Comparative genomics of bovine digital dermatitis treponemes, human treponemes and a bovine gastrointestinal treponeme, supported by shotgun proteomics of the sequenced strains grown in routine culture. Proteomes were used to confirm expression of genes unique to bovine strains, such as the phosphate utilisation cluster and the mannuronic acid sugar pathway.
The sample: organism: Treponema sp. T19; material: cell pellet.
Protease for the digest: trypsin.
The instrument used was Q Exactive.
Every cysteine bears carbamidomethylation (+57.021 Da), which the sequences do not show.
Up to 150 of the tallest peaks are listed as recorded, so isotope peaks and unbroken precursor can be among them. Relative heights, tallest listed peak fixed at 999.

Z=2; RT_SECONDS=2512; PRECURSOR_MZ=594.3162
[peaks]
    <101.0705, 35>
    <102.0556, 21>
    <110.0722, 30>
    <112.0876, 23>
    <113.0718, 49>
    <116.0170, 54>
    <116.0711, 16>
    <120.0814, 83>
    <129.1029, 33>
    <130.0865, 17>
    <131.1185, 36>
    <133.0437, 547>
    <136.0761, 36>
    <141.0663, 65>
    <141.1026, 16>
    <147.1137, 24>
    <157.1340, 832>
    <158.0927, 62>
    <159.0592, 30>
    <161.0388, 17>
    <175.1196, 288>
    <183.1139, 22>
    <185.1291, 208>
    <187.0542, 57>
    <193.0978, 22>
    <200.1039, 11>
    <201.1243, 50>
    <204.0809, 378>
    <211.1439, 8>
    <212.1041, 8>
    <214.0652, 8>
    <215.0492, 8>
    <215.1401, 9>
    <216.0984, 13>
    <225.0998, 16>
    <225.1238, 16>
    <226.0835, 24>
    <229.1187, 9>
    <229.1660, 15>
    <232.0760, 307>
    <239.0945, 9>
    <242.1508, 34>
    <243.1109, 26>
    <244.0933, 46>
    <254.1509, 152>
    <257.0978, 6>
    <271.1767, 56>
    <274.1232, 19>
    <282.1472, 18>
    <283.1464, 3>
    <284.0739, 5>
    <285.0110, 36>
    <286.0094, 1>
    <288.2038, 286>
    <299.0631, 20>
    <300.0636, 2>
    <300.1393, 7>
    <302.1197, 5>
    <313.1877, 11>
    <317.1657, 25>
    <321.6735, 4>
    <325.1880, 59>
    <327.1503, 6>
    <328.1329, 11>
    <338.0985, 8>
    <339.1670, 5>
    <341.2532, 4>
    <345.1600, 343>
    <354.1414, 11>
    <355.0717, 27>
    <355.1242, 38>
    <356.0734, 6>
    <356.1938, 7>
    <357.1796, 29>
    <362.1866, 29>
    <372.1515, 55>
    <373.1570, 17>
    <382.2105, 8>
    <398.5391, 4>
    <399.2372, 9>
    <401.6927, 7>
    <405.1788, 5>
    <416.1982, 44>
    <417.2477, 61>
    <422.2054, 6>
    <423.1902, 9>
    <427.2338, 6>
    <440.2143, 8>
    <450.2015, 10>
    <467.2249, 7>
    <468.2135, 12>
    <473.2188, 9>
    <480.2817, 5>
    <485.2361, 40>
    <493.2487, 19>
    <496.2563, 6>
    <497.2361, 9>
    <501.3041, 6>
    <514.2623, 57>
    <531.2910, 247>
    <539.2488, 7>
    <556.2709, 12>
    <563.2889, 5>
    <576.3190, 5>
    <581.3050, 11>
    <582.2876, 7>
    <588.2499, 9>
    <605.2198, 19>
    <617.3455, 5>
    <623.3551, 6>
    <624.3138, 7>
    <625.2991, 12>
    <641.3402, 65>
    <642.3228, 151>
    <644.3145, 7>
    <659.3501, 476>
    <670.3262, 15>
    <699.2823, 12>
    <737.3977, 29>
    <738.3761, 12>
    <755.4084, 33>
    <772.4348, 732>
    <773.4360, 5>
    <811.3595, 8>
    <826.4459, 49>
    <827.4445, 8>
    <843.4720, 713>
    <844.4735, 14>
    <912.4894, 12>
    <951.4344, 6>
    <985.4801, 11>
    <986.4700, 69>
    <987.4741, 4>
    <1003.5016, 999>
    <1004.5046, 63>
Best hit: AICALQNELR (prob. 0.99)
Modifications: only the fixed ones | Elemental formula: C49H86N16O16S | Theoretical neutral mass: 1186.6128 Da | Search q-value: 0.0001 | Protein match: Polyribonucleotide nucleotidyltransferase (pnp, A0AA87NT67) | Protein positions: 212-221
Assigned peaks: y1 +R = 175.1196, y2 +L = 288.2038, y3 +E = 417.2477, y4 +N = 531.2910, y5 +Q = 659.3501, y6 +L = 772.4348, y7 +A = 843.4720, y8 +C = 1003.5016, b2 +AI = 185.1291, b3 +C = 345.1600, b4 +A = 416.1982, y1-NH3 = 158.0927, y2-NH3 = 271.1767, y3-H2O = 399.2372, y4-NH3 = 514.2623, y5-H2O = 641.3402, y5-NH3 = 642.3228, y6-NH3 = 755.4084, y7-NH3 = 826.4459, y8-NH3 = 986.4700, y8-H2O 2+ = 493.2487, b3-H2O = 327.1503, a2 = 157.1340, a3 = 317.1657, internal-CA-CO = 204.0809, internal-NE-CO = 216.0984, internal-NE-H2O = 226.0835, internal-CA = 232.0760, internal-LQ = 242.1508, internal-QN = 243.1109, internal-NE = 244.0933, internal-IC = 274.1232, internal-ALQ = 313.1877, internal-NEL-H2O = 339.1670, internal-QNE-H2O = 354.1414, internal-LQN = 356.1938, internal-NEL = 357.1796, internal-QNE = 372.1515, internal-ALQN = 427.2338, internal-CALQ = 473.2188, internal-LQNE = 485.2361, imm Q = 101.0705, imm E = 102.0556, imm R-NH3 = 112.0876, imm C(cam) = 133.0437, internal-QNE isotope = 373.1570, y6 isotope = 773.4360, y7-NH3 isotope = 827.4445, y7 isotope = 844.4735, y8-NH3 isotope = 987.4741, y8 isotope = 1004.5046